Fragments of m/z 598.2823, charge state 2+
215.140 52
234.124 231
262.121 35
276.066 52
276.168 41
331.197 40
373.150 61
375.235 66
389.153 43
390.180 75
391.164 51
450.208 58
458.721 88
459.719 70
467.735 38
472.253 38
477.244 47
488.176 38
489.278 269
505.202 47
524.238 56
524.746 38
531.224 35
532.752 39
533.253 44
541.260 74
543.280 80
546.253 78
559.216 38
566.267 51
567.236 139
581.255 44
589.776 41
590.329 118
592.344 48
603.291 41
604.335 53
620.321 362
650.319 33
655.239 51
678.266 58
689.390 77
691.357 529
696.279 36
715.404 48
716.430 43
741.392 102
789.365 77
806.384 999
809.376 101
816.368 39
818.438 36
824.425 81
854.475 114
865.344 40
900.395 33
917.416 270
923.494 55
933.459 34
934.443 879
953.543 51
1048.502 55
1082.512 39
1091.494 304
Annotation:
y2	276.168
y3	375.235
y4	489.278
y5	620.321
y6	691.357
y7	806.384
y8	934.443
y9 2+	541.260
b2	262.121
b3	390.180
b4	505.202
y4-NH3	472.253
y5-NH3	603.291
y7-NH3	789.365
y8-NH3	917.416
y8-H2O 2+	458.721
y9-NH3 2+	532.752
b3-NH3	373.150
b4-NH3	488.176
b5-NH3	559.216
a2	234.124
int(FQD)	391.164
y9-NH3 2+ M+1	533.253
Interpretation: NFQDAMNVTR 99%
Calculated mass: 1194.5452 Da
Mass error: +4.1 ppm
Explained intensity: 63%
Backbone bonds with an ion: 8 of 9
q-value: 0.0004
Measured neutral mass: 1194.550 Da
Residues whose order the peaks leave open: T9-R10

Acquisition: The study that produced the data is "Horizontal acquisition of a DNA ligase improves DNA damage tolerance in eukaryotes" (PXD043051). The origin of the sample is Adineta vaga. The sample: material: whole animal soluble protein extract. The peptides come from proteins digested with trypsin. Spectrometer: timsTOF Pro.